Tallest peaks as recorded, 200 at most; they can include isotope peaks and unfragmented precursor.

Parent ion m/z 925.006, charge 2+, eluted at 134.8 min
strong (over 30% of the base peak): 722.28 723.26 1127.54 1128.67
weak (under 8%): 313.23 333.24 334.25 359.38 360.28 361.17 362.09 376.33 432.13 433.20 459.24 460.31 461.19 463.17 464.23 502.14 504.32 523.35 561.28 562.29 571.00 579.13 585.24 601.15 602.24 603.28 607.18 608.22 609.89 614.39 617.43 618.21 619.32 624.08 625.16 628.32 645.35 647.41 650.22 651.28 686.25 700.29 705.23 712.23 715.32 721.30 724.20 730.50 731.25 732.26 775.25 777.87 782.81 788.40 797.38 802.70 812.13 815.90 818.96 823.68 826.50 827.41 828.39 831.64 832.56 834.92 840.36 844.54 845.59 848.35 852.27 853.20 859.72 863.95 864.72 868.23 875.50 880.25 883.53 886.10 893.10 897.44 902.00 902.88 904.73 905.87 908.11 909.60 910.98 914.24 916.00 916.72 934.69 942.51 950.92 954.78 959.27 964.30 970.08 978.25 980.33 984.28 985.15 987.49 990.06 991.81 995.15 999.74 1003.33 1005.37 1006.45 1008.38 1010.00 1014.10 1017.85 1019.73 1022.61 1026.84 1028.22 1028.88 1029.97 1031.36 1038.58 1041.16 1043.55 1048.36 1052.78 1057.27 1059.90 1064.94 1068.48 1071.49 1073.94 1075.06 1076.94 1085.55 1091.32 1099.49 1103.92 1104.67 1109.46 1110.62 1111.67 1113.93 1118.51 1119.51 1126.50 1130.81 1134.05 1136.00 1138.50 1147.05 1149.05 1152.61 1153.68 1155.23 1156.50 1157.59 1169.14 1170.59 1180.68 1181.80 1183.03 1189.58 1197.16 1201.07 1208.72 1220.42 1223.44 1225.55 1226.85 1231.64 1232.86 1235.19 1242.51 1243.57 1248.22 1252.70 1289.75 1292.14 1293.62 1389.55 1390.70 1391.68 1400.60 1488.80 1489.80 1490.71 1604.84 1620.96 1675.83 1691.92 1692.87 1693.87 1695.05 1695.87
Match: [TMT6plex]-MVFDPWLIGPAFAR (confidence 0.99)
Bonds covered: 6 of 13; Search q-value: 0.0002; Protein match: Cytidine monophosphate-N-acetylneuraminic acid hydroxylase (Cmah, Q61419); Species: Mus musculus; Measured neutral mass: 1847.997 Da
Peak assignments:
m/z 618.21: y6
m/z 731.25: y7
m/z 1127.54: y10
m/z 361.17: b1
m/z 460.31: b2
m/z 607.18: b3
m/z 722.28: b4
m/z 1118.51: b7
m/z 1231.64: b8
m/z 333.24: a1
m/z 916.00: p-H2O²⁺
m/z 362.09: b1+i
m/z 461.19: b2+i
m/z 608.22: b3+i
m/z 619.32: y6+i

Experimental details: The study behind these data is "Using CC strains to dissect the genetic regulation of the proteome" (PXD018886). Organism of origin: Mus musculus. The sample: material: liver; strain: Collaborative Cross inbred strains (mixed); mixed: 10 Collaborative Cross mice of both sexes plus pooled reference channel. Proteolysis: trypsin. Instrument used: Orbitrap Fusion Lumos. Fragmentation used: CID. Fragment masses are of low resolution, good to about 0.5 m/z.